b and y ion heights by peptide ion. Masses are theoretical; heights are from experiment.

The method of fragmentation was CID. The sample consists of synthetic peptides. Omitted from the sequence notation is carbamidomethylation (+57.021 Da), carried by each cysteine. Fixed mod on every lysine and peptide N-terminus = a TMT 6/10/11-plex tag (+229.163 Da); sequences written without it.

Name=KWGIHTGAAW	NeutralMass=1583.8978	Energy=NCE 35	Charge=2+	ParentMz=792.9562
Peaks
  {404.1928, 1} "y4+"
  {505.2405, 2} "y5+"
  {540.8395, 24} "b5++"
  {587.4281, 8} "b1+"
  {591.3634, 12} "b6++"
  {619.8741, 24} "b7++"
  {642.2994, 7} "y6+"
  {655.3927, 61} "b8++"
  {690.9113, 100} "b9++"
  {755.3835, 7} "y7+"
  {773.5074, 5} "b2+"
  {812.4050, 2} "y8+"
  {830.5289, 6} "b3+"
  {943.6129, 15} "b4+"
  {998.4843, 4} "y9+"
  {1080.6719, 9} "b5+"

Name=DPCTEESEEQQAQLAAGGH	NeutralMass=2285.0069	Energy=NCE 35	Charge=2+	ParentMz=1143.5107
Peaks
  {341.1568, 17} "y4+"
  {345.1971, 38} "b1+"
  {412.1939, 36} "y5+"
  {442.2499, 2} "b2+"
  {525.2780, 34} "y6+"
  {602.2806, 16} "b3+"
  {653.3365, 13} "y7+"
  {663.3077, 2} "y13++"
  {703.3282, 16} "b4+"
  {724.3737, 36} "y8+"
  {832.3708, 53} "b5+"
  {852.4323, 12} "y9+"
  {961.4135, 100} "b6+"
  {971.4158, 15} "y18++"
  {980.4908, 13} "y10+"
  {1048.4454, 35} "b7+"
  {1109.5334, 30} "y11+"
  {1177.4880, 76} "b8+"
  {1238.5760, 10} "y12+"
  {1306.5306, 96} "b9+"
  {1325.6080, 40} "y13+"
  {1434.5892, 78} "b10+"
  {1454.6506, 18} "y14+"
  {1562.6478, 69} "b11+"
  {1583.6932, 8} "y15+"
  {1633.6849, 69} "b12+"
  {1684.7408, 7} "y16+"
  {1761.7435, 72} "b13+"
  {1844.7716, 2} "y17+"
  {1874.8275, 76} "b14+"
  {1941.8243, 84} "y18+"
  {1945.8646, 70} "b15+"

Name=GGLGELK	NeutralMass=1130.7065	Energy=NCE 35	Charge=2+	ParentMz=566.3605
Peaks
  {287.1917, 15} "b1+"
  {344.2131, 30} "b2+"
  {376.2757, 56} "y1+"
  {457.2972, 40} "b3+"
  {489.3598, 100} "y2+"
  {514.3187, 20} "b4+"
  {618.4024, 14} "y3+"
  {643.3613, 99} "b5+"
  {675.4238, 72} "y4+"
  {756.4453, 36} "b6+"
  {788.5079, 15} "y5+"
  {845.5294, 23} "y6+"

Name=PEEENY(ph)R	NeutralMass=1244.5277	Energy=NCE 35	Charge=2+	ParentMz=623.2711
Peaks
  {175.1190, 12} "y1+"
  {327.2230, 6} "b1+"
  {331.1207, 4} "y4++"
  {395.6420, 2} "y5++"
  {418.1486, 14} "y2+"
  {456.2656, 35} "b2+"
  {460.1633, 10} "y6++"
  {532.1915, 33} "y3+"
  {585.3082, 65} "b3+"
  {661.2341, 18} "y4+"
  {714.3508, 30} "b4+"
  {790.2767, 13} "y5+"
  {828.3937, 27} "b5+"
  {919.3193, 5} "y6+"
  {1071.4233, 100} "b6+"

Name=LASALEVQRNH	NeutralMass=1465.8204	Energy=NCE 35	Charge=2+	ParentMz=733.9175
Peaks
  {270.1197, 2} "y2+"
  {343.2543, 23} "b1+"
  {414.2914, 18} "b2+"
  {426.2208, 4} "y3+"
  {483.7594, 2} "y8++"
  {501.3234, 14} "b3+"
  {554.2794, 11} "y4+"
  {572.3605, 18} "b4+"
  {599.3613, 44} "b9++"
  {653.3478, 28} "y5+"
  {656.3828, 100} "b10++"
  {685.4446, 21} "b5+"
  {782.3904, 13} "y6+"
  {814.4872, 49} "b6+"
  {895.4744, 15} "y7+"
  {913.5556, 17} "b7+"
  {966.5115, 11} "y8+"
  {1041.6141, 10} "b8+"
  {1053.5436, 26} "y9+"
  {1124.5807, 32} "y10+"
  {1197.7153, 4} "b9+"
  {1311.7582, 18} "b10+"

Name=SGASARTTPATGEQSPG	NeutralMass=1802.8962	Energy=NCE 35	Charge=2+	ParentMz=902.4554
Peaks
  {374.2237, 1} "b2+"
  {445.2608, 2} "b3+"
  {532.2928, 2} "b4+"
  {565.3118, 1} "b10++"
  {603.3300, 2} "b5+"
  {615.8356, 3} "b11++"
  {644.3464, 4} "b12++"
  {708.8677, 26} "b13++"
  {759.4311, 9} "b6+"
  {772.8970, 68} "b14++"
  {816.4130, 100} "b15++"
  {843.3843, 9} "y9+"
  {860.4788, 2} "b7+"
  {864.9393, 4} "b16++"
  {944.4319, 6} "y10+"
  {961.5264, 9} "b8+"
  {1129.6163, 6} "b10+"
  {1201.5808, 2} "y12+"
  {1230.6639, 4} "b11+"
  {1272.6179, 2} "y13+"
  {1287.6854, 2} "b12+"
  {1359.6499, 2} "y14+"
  {1416.7280, 7} "b13+"
  {1487.7085, 3} "y16+"
  {1544.7866, 3} "b14+"
  {1631.8186, 5} "b15+"

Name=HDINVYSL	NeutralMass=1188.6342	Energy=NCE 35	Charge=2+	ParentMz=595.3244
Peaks
  {219.1339, 11} "y2+"
  {355.1952, 27} "b4++"
  {367.2291, 1} "b1+"
  {382.1973, 19} "y3+"
  {404.7294, 100} "b5++"
  {481.2657, 2} "y4+"
  {482.2561, 13} "b2+"
  {486.2610, 40} "b6++"
  {529.7770, 82} "b7++"
  {708.3926, 1} "y6+"
  {709.3831, 11} "b4+"
  {808.4515, 67} "b5+"
  {971.5148, 28} "b6+"

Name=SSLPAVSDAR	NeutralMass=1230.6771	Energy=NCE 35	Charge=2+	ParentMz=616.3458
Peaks
  {175.1190, 1} "y1+"
  {246.1561, 64} "y2+"
  {317.2022, 3} "b1+"
  {404.2343, 9} "b2+"
  {517.3184, 27} "b3+"
  {685.4082, 11} "b5+"
  {715.3734, 20} "y7+"
  {784.4766, 11} "b6+"
  {828.4574, 4} "y8+"
  {871.5087, 4} "b7+"
  {915.4894, 7} "y9+"
  {986.5356, 100} "b8+"
  {1057.5728, 4} "b9+"

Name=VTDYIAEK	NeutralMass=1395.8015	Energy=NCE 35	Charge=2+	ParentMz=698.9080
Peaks
  {329.2386, 18} "b1+"
  {376.2757, 31} "y1+"
  {430.2863, 6} "b2+"
  {505.3183, 12} "y2+"
  {545.3132, 100} "b3+"
  {576.3555, 36} "y3+"
  {689.4395, 44} "y4+"
  {708.3766, 14} "b4+"
  {821.4606, 24} "b5+"
  {852.5028, 94} "y5+"
  {892.4977, 15} "b6+"
  {967.5298, 13} "y6+"
  {1021.5403, 24} "b7+"
  {1068.5775, 48} "y7+"

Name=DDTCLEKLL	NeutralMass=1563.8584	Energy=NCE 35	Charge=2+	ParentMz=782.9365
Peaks
  {345.1971, 14} "b1+"
  {460.2241, 42} "b2+"
  {561.2718, 5} "b3+"
  {602.4438, 26} "y3+"
  {660.8471, 100} "b7++"
  {717.3892, 83} "b8++"
  {721.3024, 9} "b4+"
  {731.4865, 11} "y4+"
  {834.3865, 10} "b5+"
  {844.5705, 10} "y5+"
  {963.4291, 29} "b6+"
  {1004.6012, 9} "y6+"
  {1105.6488, 44} "y7+"
  {1220.6758, 14} "y8+"

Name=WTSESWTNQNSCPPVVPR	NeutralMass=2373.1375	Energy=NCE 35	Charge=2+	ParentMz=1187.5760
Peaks
  {371.2401, 9} "y3+"
  {416.2495, 19} "b1+"
  {470.3085, 2} "y4+"
  {517.2972, 18} "b2+"
  {567.3613, 13} "y5+"
  {604.3292, 23} "b3+"
  {664.4141, 100} "y6+"
  {733.3718, 59} "b4+"
  {820.4039, 42} "b5+"
  {821.3937, 11} "y14++"
  {824.4447, 24} "y7+"
  {911.4767, 33} "y8+"
  {979.9549, 8} "y17++"
  {1006.4832, 30} "b6+"
  {1025.5197, 37} "y9+"
  {1107.5309, 30} "b7+"
  {1153.5782, 22} "y10+"
  {1221.5737, 23} "b8+"
  {1267.6212, 46} "y11+"
  {1349.6323, 21} "b9+"
  {1368.6688, 70} "y12+"
  {1463.6753, 20} "b10+"
  {1550.7073, 16} "b11+"
  {1554.7482, 39} "y13+"
  {1641.7802, 64} "y14+"
  {1710.7379, 54} "b12+"
  {1770.8228, 11} "y15+"
  {1807.7908, 2} "b13+"
  {1857.8549, 25} "y16+"
  {1958.9025, 32} "y17+"

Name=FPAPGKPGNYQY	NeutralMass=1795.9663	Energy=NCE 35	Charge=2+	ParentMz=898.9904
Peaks
  {377.2386, 53} "b1+"
  {474.2914, 6} "b2+"
  {528.8339, 11} "b6++"
  {545.3285, 32} "b3+"
  {577.3604, 2} "b7++"
  {605.8711, 3} "b8++"
  {626.8298, 40} "y9++"
  {662.3484, 16} "y10++"
  {699.4027, 3} "b5+"
  {710.8748, 48} "y11++"
  {741.3203, 52} "y6+"
  {744.4242, 25} "b10++"
  {808.4535, 76} "b11++"
  {1056.6606, 51} "b6+"
  {1098.5781, 5} "y7+"
  {1155.5996, 6} "y8+"
  {1252.6523, 72} "y9+"
  {1323.6895, 6} "y10+"
  {1324.7778, 3} "b9+"
  {1420.7422, 100} "y11+"

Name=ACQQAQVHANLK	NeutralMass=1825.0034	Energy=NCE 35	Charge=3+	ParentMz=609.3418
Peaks
  {301.2073, 2} "b1+"
  {376.2757, 21} "y1+"
  {406.2530, 31} "y5++"
  {455.7872, 14} "y6++"
  {461.2380, 4} "b2+"
  {489.3598, 17} "y2+"
  {519.8165, 5} "y7++"
  {555.3351, 5} "y8++"
  {576.7927, 100} "b8++"
  {589.2966, 9} "b3+"
  {619.3644, 3} "y9++"
  {669.3327, 26} "b10++"
  {674.4398, 54} "y4+"
  {683.3936, 2} "y10++"
  {717.3551, 10} "b4+"
  {725.8748, 13} "b11++"
  {763.4090, 7} "y11++"
  {788.3922, 13} "b5+"
  {811.4988, 30} "y5+"
  {910.5671, 7} "y6+"
  {916.4508, 19} "b6+"
  {1015.5192, 37} "b7+"
  {1038.6257, 2} "y7+"